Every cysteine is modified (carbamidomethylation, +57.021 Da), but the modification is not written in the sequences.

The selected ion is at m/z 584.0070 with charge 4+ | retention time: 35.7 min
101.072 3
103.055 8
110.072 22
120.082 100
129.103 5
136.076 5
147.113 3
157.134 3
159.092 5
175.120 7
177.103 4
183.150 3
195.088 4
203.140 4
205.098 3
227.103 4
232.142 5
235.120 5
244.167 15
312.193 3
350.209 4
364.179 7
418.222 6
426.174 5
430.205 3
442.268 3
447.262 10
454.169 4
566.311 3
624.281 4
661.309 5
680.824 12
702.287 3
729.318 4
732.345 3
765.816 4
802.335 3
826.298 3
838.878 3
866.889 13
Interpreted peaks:
y1 175.12
y2 232.14
y3 418.22
y5 661.31
y6 732.35
y12²⁺ 680.82
y16²⁺ 866.89
y21³⁺ 729.32
b2 205.10
b15²⁺ 765.82
a2 177.10
GH internal 195.09
DSRA internal 430.21
imm. Q 101.07
imm. H 110.07
imm. F 120.08
imm. W 159.09
Best candidate: FGDSGHGAEDSRADQAANEWGR 90%
PTMs: none; Elemental formula: C95H137N33O37; Monoisotopic mass: 2331.9853 Da; Precursor error: +5.8 ppm; Intensity explained: 65%; Backbone bonds with an ion: 10 of 21; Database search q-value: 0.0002; From protein: Serum amyloid A protein (LOC102150143, F6ZPQ6); Position in protein: 90-111

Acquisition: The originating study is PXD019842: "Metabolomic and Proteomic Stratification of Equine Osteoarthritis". Source organism: Equus caballus. Sample details: material: synovial fluid; extract: ProteoMiner depleted. Protease: trypsin. The experiment used Q Exactive as its mass spectrometer.